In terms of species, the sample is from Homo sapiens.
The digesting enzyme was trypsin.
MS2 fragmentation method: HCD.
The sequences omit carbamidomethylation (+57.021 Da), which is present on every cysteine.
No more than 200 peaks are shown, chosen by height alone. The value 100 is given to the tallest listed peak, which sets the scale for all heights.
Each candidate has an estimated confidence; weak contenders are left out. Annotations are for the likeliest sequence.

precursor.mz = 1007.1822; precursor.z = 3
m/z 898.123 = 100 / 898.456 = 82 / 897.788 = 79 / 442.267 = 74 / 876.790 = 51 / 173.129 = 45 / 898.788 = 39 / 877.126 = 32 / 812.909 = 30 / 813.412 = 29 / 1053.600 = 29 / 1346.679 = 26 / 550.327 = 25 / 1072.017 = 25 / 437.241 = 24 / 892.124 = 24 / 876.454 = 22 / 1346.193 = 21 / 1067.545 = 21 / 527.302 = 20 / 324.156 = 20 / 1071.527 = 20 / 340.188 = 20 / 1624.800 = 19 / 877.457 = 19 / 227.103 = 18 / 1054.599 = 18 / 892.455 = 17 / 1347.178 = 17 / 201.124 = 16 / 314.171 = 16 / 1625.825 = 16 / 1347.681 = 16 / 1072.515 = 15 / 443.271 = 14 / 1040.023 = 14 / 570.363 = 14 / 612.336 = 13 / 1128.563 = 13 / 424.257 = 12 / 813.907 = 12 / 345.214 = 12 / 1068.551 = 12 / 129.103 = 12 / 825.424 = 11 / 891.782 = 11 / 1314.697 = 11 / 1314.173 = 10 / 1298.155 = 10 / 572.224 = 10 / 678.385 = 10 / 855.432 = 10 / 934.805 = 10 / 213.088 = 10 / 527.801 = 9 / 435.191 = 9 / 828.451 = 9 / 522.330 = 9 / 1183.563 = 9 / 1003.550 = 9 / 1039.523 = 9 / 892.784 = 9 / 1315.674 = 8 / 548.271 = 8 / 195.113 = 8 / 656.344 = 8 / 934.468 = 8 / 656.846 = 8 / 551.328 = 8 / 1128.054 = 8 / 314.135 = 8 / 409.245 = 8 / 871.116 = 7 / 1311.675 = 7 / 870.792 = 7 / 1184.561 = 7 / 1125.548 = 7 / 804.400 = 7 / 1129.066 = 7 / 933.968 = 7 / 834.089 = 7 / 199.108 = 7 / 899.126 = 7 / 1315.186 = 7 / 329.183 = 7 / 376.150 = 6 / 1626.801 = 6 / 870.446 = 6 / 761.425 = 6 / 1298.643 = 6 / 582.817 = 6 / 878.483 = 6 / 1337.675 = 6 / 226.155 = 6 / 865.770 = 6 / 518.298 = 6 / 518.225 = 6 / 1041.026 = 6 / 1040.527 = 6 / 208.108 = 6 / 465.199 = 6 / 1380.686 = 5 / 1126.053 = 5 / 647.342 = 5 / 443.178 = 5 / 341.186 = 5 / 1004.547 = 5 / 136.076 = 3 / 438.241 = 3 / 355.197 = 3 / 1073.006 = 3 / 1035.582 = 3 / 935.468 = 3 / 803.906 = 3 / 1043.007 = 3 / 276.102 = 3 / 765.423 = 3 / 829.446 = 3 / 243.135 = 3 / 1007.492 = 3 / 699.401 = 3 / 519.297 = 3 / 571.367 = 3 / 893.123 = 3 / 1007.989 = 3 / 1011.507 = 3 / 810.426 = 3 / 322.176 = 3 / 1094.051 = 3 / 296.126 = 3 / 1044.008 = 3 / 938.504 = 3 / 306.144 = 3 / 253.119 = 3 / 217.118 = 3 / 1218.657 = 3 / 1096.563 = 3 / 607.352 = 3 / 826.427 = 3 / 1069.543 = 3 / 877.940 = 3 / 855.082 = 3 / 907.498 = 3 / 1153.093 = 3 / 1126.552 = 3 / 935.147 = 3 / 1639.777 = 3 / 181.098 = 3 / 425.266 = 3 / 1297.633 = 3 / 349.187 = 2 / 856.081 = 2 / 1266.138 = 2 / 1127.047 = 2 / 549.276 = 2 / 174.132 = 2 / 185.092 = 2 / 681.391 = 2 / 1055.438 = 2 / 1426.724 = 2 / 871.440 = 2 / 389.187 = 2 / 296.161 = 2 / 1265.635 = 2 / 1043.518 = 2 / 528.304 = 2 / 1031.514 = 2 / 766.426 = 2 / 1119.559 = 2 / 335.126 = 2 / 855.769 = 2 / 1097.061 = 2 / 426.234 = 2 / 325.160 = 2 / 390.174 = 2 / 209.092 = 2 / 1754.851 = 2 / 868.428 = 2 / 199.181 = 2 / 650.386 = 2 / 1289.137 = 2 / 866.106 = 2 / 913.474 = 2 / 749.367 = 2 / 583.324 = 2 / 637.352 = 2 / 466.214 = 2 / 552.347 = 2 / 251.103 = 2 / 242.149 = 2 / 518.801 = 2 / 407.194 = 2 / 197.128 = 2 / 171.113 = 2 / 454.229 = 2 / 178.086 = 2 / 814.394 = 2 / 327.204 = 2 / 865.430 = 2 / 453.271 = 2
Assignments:
- 345.214: y3 +PTK
- 442.267: y4 +P
- 570.363: y5 +K
- 699.401: y6 +E
- 828.451: y7 +E
- 1053.600: y9 +PK
- 527.302: y9(2+)
- 1311.675: y11 +EE
- 656.344: y11(2+)
- 1426.724: y12 +D
- 1624.800: y14 +PT
- 812.909: y14(2+)
- 933.968: y16(2+) +LE
- 1043.007: y18(2+) +AM[Oxidation]
- 1071.527: y19(2+) +G
- 1128.054: y20(2+) +I
- 1297.633: y23(2+) +PEL
- 1346.193: y24(2+) +P
- 897.788: y24(3+)
- 201.124: b2 +SL
- 329.183: b3 +Q
- 426.234: b4 +P
- 765.423: b7 +PEL
- 1096.563: b20(2+)
- 129.103: y1-H2O
- 327.204: y3-H2O
- 424.257: y4-H2O
- 552.347: y5-H2O
- 681.391: y6-H2O
- 810.426: y7-H2O
- 1035.582: y9-H2O
- 518.298: y9-H2O(2+)
- 582.817: y10-H2O(2+)
- 647.342: y11-H2O(2+)
- 803.906: y14-H2O(2+)
- 804.400: y14-NH3(2+)
- 868.428: y15-H2O(2+)
- 1039.523: y19-CH4SO(2+)
- 1119.559: y20-NH3(2+)
- 1289.137: y23-NH3(2+)
- 1314.173: y24-CH4SO(2+)
- 1337.675: y24-NH3(2+)
- 173.129: a2
- 242.149: int IGA
- 276.102: int GAM[Oxidation]
- 296.126: int PTD-H2O
- 296.161: int PPT
- 306.144: int PPE-H2O
- 314.135: int PTD
- 322.176: int PEL-H2O
- 324.156: int PPE
- 340.188: int PEL
- 355.197: int EPK
- 389.187: int IGAM[Oxidation]
- 437.241: int PPEL
- 443.178: int EPTD
- 453.271: int PELI
- 550.327: int PPELI
- 572.224: int PTDEE
- 612.336: int PKEEK
- 174.132: a2 M+1
- 325.160: int PPE M+1
- 438.241: int PPEL M+1
- 443.271: y4 M+1
- 518.801: y9-H2O(2+) M+1
- 527.801: y9(2+) M+1
- 528.304: y9(2+) M+2
- 551.328: int PPELI M+1
- 571.367: y5 M+1
- 583.324: y10-H2O(2+) M+1
- 656.846: y11(2+) M+1
- 766.426: b7 M+1
- 813.412: y14(2+) M+1
- 813.907: y14(2+) M+2
- 829.446: y7 M+1
- 898.123: y24(3+) M+1
- 898.456: y24(3+) M+2
- 898.788: y24(3+) M+3
- 934.468: y16(2+) M+1
- 1040.023: y19-CH4SO(2+) M+1
- 1040.527: y19-CH4SO(2+) M+2
- 1041.026: y19-CH4SO(2+) M+3
- 1054.599: y9 M+1
- 1097.061: b20(2+) M+1
- 1128.563: y20(2+) M+1
- 1129.066: y20(2+) M+2
Rank 1: SLQPPELIGAM[Oxidation]LEPTDEEPKEEKPPTK, 99%
Calculated mass: 3018.5107 Da | Backbone bonds with an ion: 16 of 26 | From protein: X antigen family member 2 (XAGE2, Q96GT9) | Residues: 16-42 | Organism: Homo sapiens | Neutral mass: 3018.525 Da | Order not fixed by the main ion series: S1-L2, P5-L7, A10-M11, L12-E13, P14-T15, P19-K20, P25-K27